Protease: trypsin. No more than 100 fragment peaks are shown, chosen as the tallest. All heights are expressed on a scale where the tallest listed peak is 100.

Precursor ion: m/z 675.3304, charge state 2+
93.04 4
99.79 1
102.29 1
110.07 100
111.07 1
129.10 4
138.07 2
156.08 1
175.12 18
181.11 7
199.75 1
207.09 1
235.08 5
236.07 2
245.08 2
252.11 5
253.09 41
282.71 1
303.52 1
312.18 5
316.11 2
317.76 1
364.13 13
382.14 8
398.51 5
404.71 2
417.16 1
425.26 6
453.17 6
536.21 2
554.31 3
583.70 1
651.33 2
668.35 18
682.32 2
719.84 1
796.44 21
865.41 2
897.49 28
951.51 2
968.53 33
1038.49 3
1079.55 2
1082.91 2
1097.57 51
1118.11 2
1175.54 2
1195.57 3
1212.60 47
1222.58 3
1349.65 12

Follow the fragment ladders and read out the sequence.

Precursor m/z = 675.3304, charge = 2+, neutral mass = 1348.646 Da.

Reading the y ions from the C-terminus, with water plus a proton (19.018) as the start:
y1 175.12: +156.10 = R
y2 312.18: +137.06 = H
y3 425.26: +113.08 = L/I
y4 554.31: +129.05 = E
y5 668.35: +114.04 = N
y6 796.44: +128.09 = K
y7 897.49: +101.05 = T
y8 968.53: +71.04 = A
y9 1097.57: +129.04 = E
y10 1212.60: +115.03 = D
Subtracting the last y ion from MH+: 137.05 = H

Reading from the N-terminal end, the b series starts at a proton (1.007):
b2 253.09: +252.08 = a mass that would fit D + H
b3 382.14: +129.05 = E
b4 453.17: +71.03 = A
b6 682.32: +229.15 = a mass that would fit K + T
b 1038.49: +356.17 = an open gap
b 1175.54: +137.05 = H
Step from the last b ion to MH+ less water: 156.10 = R

The peptide that matches is HDEATKNELHR, with a calculated mass of 1348.648 Da. These steps cannot tell L from I.

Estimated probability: 99%
Marked peaks:
- 175.12: y_1
- 312.18: y_2
- 425.26: y_3
- 554.31: y_4
- 668.35: y_5
- 796.44: y_6
- 897.49: y_7
- 968.53: y_8
- 1097.57: y_9
- 1212.60: y_10
- 253.09: b_2
- 382.14: b_3
- 453.17: b_4
- 682.32: b_6
- 1038.49: b_9
- 1175.54: b_10
- 651.33: y_5-NH3
- 951.51: y_8-NH3
- 1079.55: y_9-H2O
- 1195.57: y_10-NH3
- 235.08: b_2-H2O
- 364.13: b_3-H2O
- 536.21: b_5-H2O
- 1349.65: precursor
- 245.08: int DE
- 316.11: int DEA
- 417.16: int DEAT
- 110.07: imm H